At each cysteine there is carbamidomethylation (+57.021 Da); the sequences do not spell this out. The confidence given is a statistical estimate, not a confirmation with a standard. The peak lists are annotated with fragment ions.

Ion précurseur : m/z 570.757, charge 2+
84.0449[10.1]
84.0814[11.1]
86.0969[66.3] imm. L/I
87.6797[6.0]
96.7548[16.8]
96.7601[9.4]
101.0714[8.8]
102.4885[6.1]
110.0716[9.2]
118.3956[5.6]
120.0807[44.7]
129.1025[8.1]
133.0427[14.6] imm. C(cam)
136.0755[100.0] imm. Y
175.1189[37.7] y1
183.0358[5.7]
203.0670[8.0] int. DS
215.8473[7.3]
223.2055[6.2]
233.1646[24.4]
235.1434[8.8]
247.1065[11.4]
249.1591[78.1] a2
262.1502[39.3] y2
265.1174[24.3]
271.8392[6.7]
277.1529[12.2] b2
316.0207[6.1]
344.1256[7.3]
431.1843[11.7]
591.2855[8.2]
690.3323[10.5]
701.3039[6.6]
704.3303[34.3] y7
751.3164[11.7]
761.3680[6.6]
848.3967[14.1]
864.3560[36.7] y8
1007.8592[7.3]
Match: LYCGNVGDSR
Confidence: 0.90
Competing matches: none found
Theoretical neutral mass: 1139.5030 Da
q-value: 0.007
Source protein: protein-serine/threonine phosphatase (TRIADDRAFT_25999, B3RXN7)
Position in protein: 128-137
Observed mass: 1139.499 Da
Residues whose order the peaks leave open: L1-Y2, G4-D8

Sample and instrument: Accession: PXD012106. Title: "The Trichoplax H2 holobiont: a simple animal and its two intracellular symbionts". The sample material stems from Trichoplax sp. H2. The sample: material: whole animals. Enzyme used for proteolysis: trypsin. Spectra from Q Exactive, fragmentation method HCD.